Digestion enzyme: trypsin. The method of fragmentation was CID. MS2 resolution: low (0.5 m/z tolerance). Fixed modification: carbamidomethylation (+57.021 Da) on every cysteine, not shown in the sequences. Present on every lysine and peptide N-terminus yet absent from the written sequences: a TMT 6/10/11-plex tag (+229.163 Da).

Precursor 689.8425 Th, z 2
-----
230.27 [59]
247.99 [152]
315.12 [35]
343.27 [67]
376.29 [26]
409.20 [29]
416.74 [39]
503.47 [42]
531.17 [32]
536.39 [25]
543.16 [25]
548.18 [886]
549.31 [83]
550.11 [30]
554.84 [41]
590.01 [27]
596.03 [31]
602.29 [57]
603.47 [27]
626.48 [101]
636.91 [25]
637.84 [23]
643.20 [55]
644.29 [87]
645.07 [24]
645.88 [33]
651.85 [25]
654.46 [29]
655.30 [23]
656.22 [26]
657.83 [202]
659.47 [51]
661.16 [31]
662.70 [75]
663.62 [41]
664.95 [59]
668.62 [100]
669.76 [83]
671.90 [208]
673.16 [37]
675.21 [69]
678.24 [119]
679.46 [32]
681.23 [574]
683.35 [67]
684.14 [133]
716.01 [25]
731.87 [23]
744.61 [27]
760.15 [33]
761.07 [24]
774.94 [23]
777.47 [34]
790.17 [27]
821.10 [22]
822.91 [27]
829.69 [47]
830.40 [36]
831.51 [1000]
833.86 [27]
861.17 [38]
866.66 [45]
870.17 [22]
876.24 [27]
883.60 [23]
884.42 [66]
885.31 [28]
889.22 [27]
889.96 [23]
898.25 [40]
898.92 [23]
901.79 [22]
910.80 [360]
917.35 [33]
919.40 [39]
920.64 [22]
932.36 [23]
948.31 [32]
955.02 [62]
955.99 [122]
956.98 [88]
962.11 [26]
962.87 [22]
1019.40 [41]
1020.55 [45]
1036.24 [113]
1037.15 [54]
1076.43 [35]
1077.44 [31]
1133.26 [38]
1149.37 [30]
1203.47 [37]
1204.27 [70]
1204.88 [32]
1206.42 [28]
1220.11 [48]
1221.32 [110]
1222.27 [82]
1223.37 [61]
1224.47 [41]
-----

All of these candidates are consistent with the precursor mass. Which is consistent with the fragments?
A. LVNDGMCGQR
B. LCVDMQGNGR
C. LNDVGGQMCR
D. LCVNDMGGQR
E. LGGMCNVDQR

Answer: D (LCVNDMGGQR).

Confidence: 99%
Peak labels:
315.12 → a1
343.27 → b1
531.17 → y5-NH3
548.18 → y5
549.31 → y5 13C
602.29 → b3
603.47 → b3 13C
681.23 → parent-H2O++
831.51 → b5
876.24 → y8
1036.24 → y9
1037.15 → y9 13C
1076.43 → b8
1077.44 → b8 13C